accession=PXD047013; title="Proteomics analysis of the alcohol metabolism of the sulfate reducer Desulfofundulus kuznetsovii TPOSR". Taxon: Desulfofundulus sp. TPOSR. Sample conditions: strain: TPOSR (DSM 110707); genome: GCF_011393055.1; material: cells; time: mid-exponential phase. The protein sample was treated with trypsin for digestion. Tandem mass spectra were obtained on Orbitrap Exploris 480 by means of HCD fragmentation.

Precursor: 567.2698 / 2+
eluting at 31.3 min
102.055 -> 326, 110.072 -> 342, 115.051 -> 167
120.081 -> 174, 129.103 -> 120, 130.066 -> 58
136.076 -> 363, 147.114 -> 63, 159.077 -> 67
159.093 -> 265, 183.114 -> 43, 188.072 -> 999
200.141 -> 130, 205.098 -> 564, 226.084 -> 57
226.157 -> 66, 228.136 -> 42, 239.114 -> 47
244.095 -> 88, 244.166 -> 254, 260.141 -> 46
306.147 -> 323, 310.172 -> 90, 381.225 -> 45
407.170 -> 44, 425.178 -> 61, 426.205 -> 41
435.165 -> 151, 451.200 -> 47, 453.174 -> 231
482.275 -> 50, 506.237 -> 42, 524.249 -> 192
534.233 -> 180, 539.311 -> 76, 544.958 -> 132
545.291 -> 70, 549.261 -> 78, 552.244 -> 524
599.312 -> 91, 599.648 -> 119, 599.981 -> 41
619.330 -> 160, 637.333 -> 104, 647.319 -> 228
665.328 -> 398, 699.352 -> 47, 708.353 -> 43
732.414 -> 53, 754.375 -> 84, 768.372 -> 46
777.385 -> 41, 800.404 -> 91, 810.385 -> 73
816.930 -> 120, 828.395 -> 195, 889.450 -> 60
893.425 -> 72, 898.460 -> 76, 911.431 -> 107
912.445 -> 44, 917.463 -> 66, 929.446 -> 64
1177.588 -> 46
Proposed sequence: EADHVLYTW
Estimated confidence: 0.99
Formula: C53H72N12O16 | Intensity explained: 52% | Bonds covered: 5 of 8 | Stretches of unproven order: E1-H4
Labelled peaks:
* 205.098 = y1
* 552.244 = b5
* 665.328 = b6
* 136.076 = imm(Y)
* 110.072 = imm(H)
* 102.055 = a1
* 306.147 = y2
* 159.093 = imm(W)
* 453.174 = b4
* 647.319 = b6-H2O
* 828.395 = b7
* 524.249 = a5
* 534.233 = b5-H2O
* 435.165 = b4-H2O
* 911.431 = b8-H2O
* 637.333 = a6
* 810.385 = b7-H2O
* 929.446 = b8
* 425.178 = a4
* 451.200 = y3-H2O